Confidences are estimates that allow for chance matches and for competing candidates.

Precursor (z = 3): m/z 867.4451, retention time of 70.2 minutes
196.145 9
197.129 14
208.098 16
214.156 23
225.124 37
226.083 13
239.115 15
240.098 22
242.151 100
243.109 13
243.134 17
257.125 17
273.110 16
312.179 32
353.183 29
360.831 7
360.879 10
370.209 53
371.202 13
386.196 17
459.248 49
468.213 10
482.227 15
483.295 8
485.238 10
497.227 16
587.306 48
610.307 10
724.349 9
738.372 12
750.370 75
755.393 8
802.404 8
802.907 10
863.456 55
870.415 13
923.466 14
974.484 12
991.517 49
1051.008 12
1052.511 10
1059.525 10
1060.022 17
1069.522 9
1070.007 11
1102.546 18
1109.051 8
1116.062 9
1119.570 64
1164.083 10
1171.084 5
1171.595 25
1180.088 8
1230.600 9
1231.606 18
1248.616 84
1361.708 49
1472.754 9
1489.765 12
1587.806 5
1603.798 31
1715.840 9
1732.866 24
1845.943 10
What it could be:
* IQQIEE[Methyl]LENQLEQQLYQFHR | 45%
* IQQIE[Methyl]ELENQLEQQLYQFHR | 45%
Same sequence; the site is what is uncertain.
Source protein: PH domain-containing protein DDB_G0275795 (DDB_G0275795, Q1ZXL0) | Species: Dictyostelium discoideum | Precursor neutral mass: 2599.313 Da
Peak assignments (first sequence): 242.151 is b2, 1248.616 is y9, 750.370 is y5, 1119.570 is y8, 863.456 is y6, 370.209 is b3, 1361.708 is y10, 459.248 is y3, 991.517 is y7, 587.306 is y4, 225.124 is b2-NH3, 312.179 is y2, 1603.798 is y12, 353.183 is b3-NH3, 1732.866 is y13, 214.156 is a2, 1231.606 is y9-NH3, 1102.546 is y8-NH3, 257.125 is QQ internal, 386.196 is IEE[Methyl] internal, 243.134 is IE internal, 1060.022 is y16++ isotope, 273.110 is EE[Methyl] internal, 923.466 is y14++, 243.109 is NQ internal, 738.372 is b6-NH3, 1051.008 is y16-NH3++, 1489.765 is y11, 974.484 is y7-NH3, 1059.525 is y16++, 1845.943 is y14, 485.238 is LENQ internal, 802.907 is y12++ isotope, 1230.600 is y9-H2O, 1116.062 is y17++, 1715.840 is y13-NH3, 755.393 is b6, 1180.088 is y18++, 483.295 is b4, 802.404 is y12++, 1171.084 is y18-H2O++

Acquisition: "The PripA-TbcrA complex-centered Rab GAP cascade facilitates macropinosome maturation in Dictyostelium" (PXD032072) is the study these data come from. Sample from Dictyostelium discoideum. Proteins were cut into peptides with trypsin. Peptides were fragmented with HCD and the spectra were recorded on Q Exactive.